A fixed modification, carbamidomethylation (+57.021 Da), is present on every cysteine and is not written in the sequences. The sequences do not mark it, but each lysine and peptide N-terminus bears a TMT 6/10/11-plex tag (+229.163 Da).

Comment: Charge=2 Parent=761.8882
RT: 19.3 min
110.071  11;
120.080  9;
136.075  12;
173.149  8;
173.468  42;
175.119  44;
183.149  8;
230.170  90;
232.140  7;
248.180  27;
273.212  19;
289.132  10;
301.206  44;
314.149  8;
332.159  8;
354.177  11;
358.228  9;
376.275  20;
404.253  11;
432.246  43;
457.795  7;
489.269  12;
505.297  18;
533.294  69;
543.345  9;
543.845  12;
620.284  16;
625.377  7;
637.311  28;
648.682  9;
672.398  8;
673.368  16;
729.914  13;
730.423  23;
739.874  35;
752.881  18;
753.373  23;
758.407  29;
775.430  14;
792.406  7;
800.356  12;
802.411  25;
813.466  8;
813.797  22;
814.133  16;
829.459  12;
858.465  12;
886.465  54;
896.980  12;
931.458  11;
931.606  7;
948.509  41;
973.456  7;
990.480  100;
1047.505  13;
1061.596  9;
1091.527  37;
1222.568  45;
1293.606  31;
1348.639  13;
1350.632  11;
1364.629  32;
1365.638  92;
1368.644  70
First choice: AMTPQQPSFMR - secure, 99%
Mods: only the fixed ones; Molecular formula: C63[13C]4H108N17[15N]O18S2; Precursor error: -1.1 ppm; Stretches of unproven order: P4-Q5, P7-M10
Peak assignments:
m/z 175.119: y1
m/z 637.311: y5
m/z 990.480: y8
m/z 1091.527: y9
m/z 1222.568: y10
m/z 301.206: b1
m/z 432.246: b2
m/z 533.294: b3
m/z 758.407: b5
m/z 886.465: b6
m/z 289.132: y2-NH3
m/z 620.284: y5-NH3
m/z 973.456: y8-NH3
m/z 273.212: a1
m/z 404.253: a2
m/z 505.297: a3
m/z 858.465: a6
m/z 752.881: precursor-H2O^2
m/z 753.373: precursor-NH3^2
m/z 314.149: PSF-H2O internal
m/z 332.159: PSF internal
m/z 354.177: PQQ internal
m/z 120.080: imm. F
m/z 230.170: tag ion

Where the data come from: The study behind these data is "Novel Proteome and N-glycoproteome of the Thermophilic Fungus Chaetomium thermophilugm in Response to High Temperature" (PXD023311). The material is from Thermochaetoides thermophila. Sample conditions: strain: CGMCC 3.17990; material: mycelium; medium: CCM medium; time: 3 days growth; temperature: 30, 50 and 55 °C mixed in one TMT set; fraction: 6. Proteolysis: trypsin. These are HCD spectra acquired on Q Exactive Plus.